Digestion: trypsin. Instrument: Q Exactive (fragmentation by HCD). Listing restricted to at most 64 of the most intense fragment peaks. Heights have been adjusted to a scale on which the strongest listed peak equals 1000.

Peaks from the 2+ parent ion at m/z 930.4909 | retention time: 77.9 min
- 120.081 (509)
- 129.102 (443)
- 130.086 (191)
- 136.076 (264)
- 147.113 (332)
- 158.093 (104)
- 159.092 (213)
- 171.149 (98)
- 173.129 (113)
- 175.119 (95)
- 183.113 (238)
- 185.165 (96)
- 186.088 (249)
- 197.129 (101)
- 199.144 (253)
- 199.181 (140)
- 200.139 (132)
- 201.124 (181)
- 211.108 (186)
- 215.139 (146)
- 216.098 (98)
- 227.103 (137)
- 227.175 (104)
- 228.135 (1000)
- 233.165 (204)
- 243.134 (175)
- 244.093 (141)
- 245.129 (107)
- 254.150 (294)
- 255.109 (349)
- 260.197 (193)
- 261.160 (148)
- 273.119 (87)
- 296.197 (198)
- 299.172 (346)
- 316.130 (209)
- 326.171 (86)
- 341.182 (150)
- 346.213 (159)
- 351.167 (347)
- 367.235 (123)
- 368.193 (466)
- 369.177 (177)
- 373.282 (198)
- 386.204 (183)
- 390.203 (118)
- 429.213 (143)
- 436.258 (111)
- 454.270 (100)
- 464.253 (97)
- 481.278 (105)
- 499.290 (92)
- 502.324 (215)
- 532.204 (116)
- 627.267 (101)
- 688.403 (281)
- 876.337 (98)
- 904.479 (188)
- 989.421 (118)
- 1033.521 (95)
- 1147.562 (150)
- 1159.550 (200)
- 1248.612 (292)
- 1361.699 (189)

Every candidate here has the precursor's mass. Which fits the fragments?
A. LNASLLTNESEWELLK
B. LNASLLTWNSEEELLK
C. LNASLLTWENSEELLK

Candidate A: LNASLLTNESEWELLK.

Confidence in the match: almost certain
Marked peaks:
ion	m/z
y1-H2O	129.102
y1-NH3	130.086
y1	147.113
internal NA-CO	158.093
imm. W	159.092
internal SL-CO	173.129
internal SL-H2O	183.113
internal NA	186.088
internal LT-H2O	197.129
internal LL-CO	199.181
a2	200.139
internal SL	201.124
b2-NH3	211.108
internal LT	215.139
internal TN	216.098
internal LL	227.175
b2	228.135
internal EL	243.134
internal NE	244.093
internal NAS-H2O	255.109
y2	260.197
internal NAS	273.119
b3	299.172
internal EW	316.130
b4-H2O	368.193
b4-NH3	369.177
y3	373.282
b4	386.204
internal WEL	429.213
b5-H2O	481.278
b5	499.290
y4	502.324
internal ESEW	532.204
y5	688.403
y7	904.479
y8	1033.521
y9	1147.562
y10	1248.612
y11	1361.699